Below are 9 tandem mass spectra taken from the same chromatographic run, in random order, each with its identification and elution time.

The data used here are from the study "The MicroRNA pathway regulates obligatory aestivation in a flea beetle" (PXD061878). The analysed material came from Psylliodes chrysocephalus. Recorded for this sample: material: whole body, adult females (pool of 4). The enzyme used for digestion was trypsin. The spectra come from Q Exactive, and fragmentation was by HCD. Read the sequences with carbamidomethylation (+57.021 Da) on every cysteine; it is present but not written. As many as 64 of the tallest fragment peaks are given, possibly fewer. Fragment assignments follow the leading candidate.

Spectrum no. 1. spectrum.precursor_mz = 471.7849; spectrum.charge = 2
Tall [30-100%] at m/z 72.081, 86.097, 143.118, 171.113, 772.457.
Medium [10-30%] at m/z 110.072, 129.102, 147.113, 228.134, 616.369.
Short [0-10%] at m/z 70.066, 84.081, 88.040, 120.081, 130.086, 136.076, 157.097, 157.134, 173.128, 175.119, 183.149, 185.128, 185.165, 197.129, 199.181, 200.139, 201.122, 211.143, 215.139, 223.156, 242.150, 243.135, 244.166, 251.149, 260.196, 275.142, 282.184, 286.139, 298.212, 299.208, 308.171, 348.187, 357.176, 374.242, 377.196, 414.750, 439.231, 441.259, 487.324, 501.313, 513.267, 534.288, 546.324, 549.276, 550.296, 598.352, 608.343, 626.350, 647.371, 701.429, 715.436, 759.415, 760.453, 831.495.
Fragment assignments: a2 (143.118); imm L/I (86.097); y7 (772.457); b2 (171.113); imm V (72.081); y1-H2O (129.102); b3 (228.134); y5 (616.369); y1 (147.113); int. VG (157.097); y4 (487.324); y3 (374.242); y2 (260.196); y4^2 (244.166); y5-H2O (598.352); int. GVE (286.139); imm K-NH3 (84.081); y1-NH3 (130.086); y6 (715.436); int. EL-CO (215.139); int. ELN (357.176); a3 (200.139); int. EL (243.135)
Top hit: AVGVELNLK - 99%
RT: 33.2 min

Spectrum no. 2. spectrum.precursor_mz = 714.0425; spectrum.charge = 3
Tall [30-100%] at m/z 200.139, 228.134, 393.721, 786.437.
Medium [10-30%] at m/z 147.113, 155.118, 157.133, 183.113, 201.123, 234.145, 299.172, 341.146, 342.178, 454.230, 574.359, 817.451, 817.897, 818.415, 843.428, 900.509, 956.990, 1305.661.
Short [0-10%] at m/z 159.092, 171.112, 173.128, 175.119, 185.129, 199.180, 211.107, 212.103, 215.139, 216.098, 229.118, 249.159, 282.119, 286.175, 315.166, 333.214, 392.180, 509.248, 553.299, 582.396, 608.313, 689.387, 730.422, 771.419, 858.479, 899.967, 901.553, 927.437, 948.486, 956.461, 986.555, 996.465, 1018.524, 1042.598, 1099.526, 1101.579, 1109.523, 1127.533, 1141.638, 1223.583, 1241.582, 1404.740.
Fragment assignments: a2 (200.139); y7 (786.437); b2 (228.134); y7^2 (393.721); y18^2 (956.990); y2 (234.145); y12 (1305.661); int. LS-H2O (183.113); int. PDQ (341.146); int. LS (201.123); y1 (147.113); b3 (342.178); int. LPDQ (454.230); y16^2 (843.428); y5 (574.359); b8-NH3 (818.415); y9 (986.555); y17^2 (899.967); int. PDQLV (553.299); y18-NH3^2 (948.486); y13 (1404.740); y3 (333.214); y4-NH3^2 (215.139); int. LS-CO (173.128); y6 (689.387); int. SGH (282.119); y10 (1101.579); b12-H2O (1223.583); b2-NH3 (211.107); int. NLS (315.166); b12 (1241.582)
Top hit: NLNLSGHVGFDSLPDQLVSK - 99%
RT: 57.7 min

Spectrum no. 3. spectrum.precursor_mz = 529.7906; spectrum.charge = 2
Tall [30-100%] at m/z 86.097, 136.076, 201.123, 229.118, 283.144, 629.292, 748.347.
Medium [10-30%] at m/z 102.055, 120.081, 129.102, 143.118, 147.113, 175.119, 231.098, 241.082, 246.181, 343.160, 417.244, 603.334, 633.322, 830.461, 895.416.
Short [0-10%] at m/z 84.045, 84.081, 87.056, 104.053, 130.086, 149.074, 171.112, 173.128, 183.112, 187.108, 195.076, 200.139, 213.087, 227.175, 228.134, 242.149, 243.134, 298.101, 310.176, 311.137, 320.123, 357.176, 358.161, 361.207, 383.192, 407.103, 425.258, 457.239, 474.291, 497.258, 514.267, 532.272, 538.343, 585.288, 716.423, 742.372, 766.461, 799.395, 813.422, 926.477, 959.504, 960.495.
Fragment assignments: a2 (201.123); imm L/I (86.097); b2 (229.118); y7 (830.461); y2 (246.181); y5 (603.334); y1 (147.113); b3 (343.160); y1-H2O (129.102); imm E (102.055); y6 (716.423); y4 (474.291); y8 (959.504); y3 (361.207); imm E-H2O (84.045); int. ENI (357.176); y1-NH3 (130.086); b5 (585.288); int. ELD (358.161); imm K-NH3 (84.081); imm N (87.056)
Top hit: VENIELDVK - 99%
Probable second peptide in the scan: YFDTDLER (2+), giving y1 (175.119); b2 (311.137); y3 (417.244); y4 (532.272); y5 (633.322); y6 (748.347); y7 (895.416)
RT: 31.0 min

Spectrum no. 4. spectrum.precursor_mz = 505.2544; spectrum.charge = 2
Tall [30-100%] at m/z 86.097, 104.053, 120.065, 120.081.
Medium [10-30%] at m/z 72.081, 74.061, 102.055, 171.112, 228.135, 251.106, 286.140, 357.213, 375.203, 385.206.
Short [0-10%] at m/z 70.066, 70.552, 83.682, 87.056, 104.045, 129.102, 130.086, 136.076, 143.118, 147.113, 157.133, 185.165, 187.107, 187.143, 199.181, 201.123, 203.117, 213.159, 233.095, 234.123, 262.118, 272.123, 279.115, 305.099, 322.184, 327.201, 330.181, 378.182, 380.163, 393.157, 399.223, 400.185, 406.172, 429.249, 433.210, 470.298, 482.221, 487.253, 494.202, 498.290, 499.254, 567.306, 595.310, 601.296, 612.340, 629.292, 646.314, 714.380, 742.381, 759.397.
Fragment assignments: imm F (120.081); imm M (104.053); imm L/I (86.097); y1 (120.065); b3 (286.140); imm V (72.081); imm T (74.061); a4 (357.213); y2 (251.106); y1-H2O (102.055); b4 (385.206); b2 (171.112); int. LNF (375.203); int. LN (228.135); int. NF (262.118); y2-H2O (233.095); b6-NH3 (595.310); b6 (612.340); y3-H2O (380.163); int. GDV (272.123); b7-NH3 (742.381); a2 (143.118); int. NF-CO (234.123); b7 (759.397); int. NFM (393.157); int. FM (279.115); y4-H2O (494.202); b5 (498.290); int. VL (213.159); int. VLN (327.201); int. VL-CO (185.165); a5 (470.298); imm N (87.056)
Top hit: LGDVLNFMT - 99%
RT: 77.5 min

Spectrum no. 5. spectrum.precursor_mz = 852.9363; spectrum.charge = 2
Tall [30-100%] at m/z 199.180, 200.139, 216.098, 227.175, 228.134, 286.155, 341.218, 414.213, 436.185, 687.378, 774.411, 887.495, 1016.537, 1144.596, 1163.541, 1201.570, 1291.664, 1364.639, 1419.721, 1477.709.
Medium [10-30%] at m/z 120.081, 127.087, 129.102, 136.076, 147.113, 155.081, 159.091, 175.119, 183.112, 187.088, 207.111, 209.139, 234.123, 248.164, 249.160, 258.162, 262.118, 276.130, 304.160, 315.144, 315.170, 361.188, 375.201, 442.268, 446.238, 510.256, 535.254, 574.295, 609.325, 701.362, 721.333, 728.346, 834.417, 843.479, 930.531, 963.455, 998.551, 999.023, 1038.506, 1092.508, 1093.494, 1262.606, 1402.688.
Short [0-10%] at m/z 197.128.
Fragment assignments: y11 (1291.664); b2 (286.155); y9 (1016.537); y7 (774.411); y10 (1144.596); b3 (414.213); y8 (887.495); y12 (1419.721); y6 (687.378); a2 (258.162); imm W (159.091); y12-H2O^2 (701.362); y5 (574.295); y4 (446.238); y1 (175.119); imm F (120.081); y3 (375.201); y2 (304.160); y12-NH3 (1402.688); int. LSLQ (442.268)
Top hit: VWQFQELSLQAAER - 99%
RT: 61.1 min

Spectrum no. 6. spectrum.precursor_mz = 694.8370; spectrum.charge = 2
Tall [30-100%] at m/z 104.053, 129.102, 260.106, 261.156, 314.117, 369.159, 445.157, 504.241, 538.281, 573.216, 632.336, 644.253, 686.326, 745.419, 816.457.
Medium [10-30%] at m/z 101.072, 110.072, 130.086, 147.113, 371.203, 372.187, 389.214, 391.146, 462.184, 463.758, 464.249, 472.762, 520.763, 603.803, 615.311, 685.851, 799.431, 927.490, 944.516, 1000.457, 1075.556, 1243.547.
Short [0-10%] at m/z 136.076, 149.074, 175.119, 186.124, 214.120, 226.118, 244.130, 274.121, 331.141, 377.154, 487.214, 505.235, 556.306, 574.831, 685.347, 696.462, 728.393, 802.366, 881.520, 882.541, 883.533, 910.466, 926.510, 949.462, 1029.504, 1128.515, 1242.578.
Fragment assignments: b3 (314.117); y7 (816.457); b6 (644.253); imm M (104.053); y6 (745.419); y1-H2O (129.102); b4 (445.157); y5 (632.336); y4 (504.241); b5 (573.216); int. MQ (260.106); precursor-NH3^2 (686.326); y2 (261.156); y9^2 (538.281); y8-NH3 (927.490); y1 (147.113); b9 (1000.457); y3-NH3 (372.187); y8 (944.516); y3 (389.214); y7-NH3 (799.431); int. AMMQ (462.184); y10^2 (603.803); y8-NH3^2 (464.249); y8^2 (472.762); y3-H2O (371.203); y1-NH3 (130.086); y9 (1075.556); imm Q (101.072); int. MMQ (391.146); y5-NH3 (615.311); y8-H2O^2 (463.758); y2-NH3 (244.130); b10 (1128.515); int. MQA (331.141); y6-NH3 (728.393); y8-H2O (926.510); y4-NH3 (487.214)
Top hit: (pyro)-QAMMQALKDQNK - 99%
RT: 32.0 min

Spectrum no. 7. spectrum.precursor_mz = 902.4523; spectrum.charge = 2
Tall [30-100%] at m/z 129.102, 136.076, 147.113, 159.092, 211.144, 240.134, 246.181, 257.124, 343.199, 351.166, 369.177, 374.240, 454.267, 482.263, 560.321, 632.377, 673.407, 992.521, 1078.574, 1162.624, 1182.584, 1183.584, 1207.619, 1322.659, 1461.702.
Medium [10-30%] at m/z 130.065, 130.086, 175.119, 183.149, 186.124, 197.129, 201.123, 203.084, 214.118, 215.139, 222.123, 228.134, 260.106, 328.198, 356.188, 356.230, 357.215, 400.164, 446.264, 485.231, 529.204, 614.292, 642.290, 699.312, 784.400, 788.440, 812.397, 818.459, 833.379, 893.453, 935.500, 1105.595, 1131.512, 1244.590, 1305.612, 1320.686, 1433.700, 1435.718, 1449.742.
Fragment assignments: y8 (992.521); b3 (369.177); y11 (1322.659); y10 (1162.624); b2 (240.134); b4 (482.263); y1-H2O (129.102); b3-H2O (351.166); imm W (159.092); y1 (147.113); a4 (454.267); y5 (673.407); y2 (246.181); y3 (374.240); y4 (560.321); y1-NH3 (130.086); b10 (1131.512); b11 (1244.590); b5 (642.290); b7 (812.397); y7 (935.500); y9 (1105.595); b6 (699.312); a7 (784.400); y3-NH3 (357.215); int. QV (228.134); precursor-H2O^2 (893.453); y3-H2O (356.230); b2-H2O (222.123); b11-NH3^2 (614.292)
Top hit: (pyro)-QKEICGLGFDLWQVK - 90%
RT: 74.4 min

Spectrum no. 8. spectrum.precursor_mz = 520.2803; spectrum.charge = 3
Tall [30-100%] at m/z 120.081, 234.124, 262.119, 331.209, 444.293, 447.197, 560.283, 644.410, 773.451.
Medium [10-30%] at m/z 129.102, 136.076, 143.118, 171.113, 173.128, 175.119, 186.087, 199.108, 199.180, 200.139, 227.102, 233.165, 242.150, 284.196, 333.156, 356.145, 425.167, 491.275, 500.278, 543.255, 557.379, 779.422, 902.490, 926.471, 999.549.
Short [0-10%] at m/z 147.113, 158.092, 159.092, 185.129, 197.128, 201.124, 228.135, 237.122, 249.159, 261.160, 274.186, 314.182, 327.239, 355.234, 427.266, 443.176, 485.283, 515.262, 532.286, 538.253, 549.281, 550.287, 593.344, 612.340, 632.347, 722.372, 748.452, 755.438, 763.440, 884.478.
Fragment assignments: y4 (444.293); imm F (120.081); y3 (331.209); b5 (560.283); y6 (644.410); a2 (234.124); b4 (447.197); b2 (262.119); y7 (773.451); int. PE (227.102); y1 (175.119); y9^2 (500.278); y9 (999.549); b3 (333.156); int. PEE (356.145); y5 (557.379); int. SI-CO (173.128); int. IIG (284.196); int. AN (186.087); b5-NH3 (543.255); int. NI-CO (200.139); int. PE-CO (199.108); y8 (902.490); int. IG (171.113); int. IG-CO (143.118); y9-H2O^2 (491.275); a5 (532.286); int. PEES (443.176); int. SI (201.124); y1-NH3 (158.092); int. NI (228.135); y3-NH3 (314.182); y8-H2O (884.478); y7-H2O (755.438); y4-NH3 (427.266); y2 (274.186)
Top hit: NFANIPEESIIGVR - 99%
RT: 57.6 min

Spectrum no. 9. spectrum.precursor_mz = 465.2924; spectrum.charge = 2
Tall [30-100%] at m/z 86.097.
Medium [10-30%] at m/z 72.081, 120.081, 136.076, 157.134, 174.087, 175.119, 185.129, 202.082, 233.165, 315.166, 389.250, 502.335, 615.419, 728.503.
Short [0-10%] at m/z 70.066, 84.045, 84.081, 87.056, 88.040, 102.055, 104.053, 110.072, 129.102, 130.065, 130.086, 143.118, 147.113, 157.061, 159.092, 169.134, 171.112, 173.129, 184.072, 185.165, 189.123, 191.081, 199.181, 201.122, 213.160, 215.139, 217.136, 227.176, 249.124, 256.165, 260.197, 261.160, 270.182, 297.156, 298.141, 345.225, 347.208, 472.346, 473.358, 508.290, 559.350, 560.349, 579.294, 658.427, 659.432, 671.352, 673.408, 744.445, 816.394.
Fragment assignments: imm L/I (86.097); y5 (615.419); y4 (502.335); b2 (202.082); b3 (315.166); a2 (174.087); y3 (389.250); y1 (175.119); y6 (728.503); b3-H2O (297.156); a1 (87.056); int. LL-CO (199.181); int. SL-CO (173.129); int. LT (215.139); int. LL (227.176); int. SL (201.122); b3-NH3 (298.141); b2-H2O (184.072)
Top hit: NSLLLTLR - 99%
RT: 44.0 min